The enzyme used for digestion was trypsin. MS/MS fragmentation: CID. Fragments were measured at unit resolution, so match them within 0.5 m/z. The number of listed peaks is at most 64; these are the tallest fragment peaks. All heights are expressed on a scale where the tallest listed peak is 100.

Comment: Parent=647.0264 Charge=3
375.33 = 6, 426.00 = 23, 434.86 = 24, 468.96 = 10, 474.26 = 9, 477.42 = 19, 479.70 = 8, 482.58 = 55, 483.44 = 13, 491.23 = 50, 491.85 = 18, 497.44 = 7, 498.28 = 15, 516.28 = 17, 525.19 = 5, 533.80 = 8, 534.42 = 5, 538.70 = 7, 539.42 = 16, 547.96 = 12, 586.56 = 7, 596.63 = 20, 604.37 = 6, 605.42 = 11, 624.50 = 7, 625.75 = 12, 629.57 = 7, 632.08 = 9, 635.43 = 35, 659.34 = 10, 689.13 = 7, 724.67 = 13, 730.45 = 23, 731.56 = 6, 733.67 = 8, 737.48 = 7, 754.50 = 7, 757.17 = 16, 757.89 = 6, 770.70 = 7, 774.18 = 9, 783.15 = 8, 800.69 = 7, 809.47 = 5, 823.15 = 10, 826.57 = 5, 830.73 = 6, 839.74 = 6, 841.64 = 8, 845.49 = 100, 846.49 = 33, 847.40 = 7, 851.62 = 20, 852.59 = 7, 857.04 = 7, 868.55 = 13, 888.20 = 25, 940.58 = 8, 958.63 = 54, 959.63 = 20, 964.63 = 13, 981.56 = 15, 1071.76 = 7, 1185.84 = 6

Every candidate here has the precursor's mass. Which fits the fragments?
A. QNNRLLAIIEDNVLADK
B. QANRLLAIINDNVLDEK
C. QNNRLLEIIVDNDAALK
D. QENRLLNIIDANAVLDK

It is D, QENRLLNIIDANAVLDK. Matching b and y ions: 3 for A, 2 for B, 9 for C and 20 for D.

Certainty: 0.99
Peak identities: {"y_3": 375.33, "b_7^2": 434.86, "y_4": 474.26, "y_9^2": 479.70, "b_8-H2O^2": 482.58, "b_8^2": 491.23, "b_9^2": 547.96, "b_10^2": 605.42, "b_11-H2O^2": 632.08, "y_6": 659.34, "b_13-H2O^2": 724.67, "y_7": 730.45, "y_7 iso1": 731.56, "b_13^2": 733.67, "b_6-NH3": 737.48, "b_6": 754.50, "b_14-H2O^2": 774.18, "b_14^2": 783.15, "b_15^2": 839.74, "y_15^2": 841.64, "y_8": 845.49, "y_8 iso1": 846.49, "b_7": 868.55, "b_16-H2O^2": 888.20, "y_9-H2O": 940.58, "y_9": 958.63, "y_9 iso1": 959.63, "b_8": 981.56, "y_10": 1071.76, "y_11": 1185.84}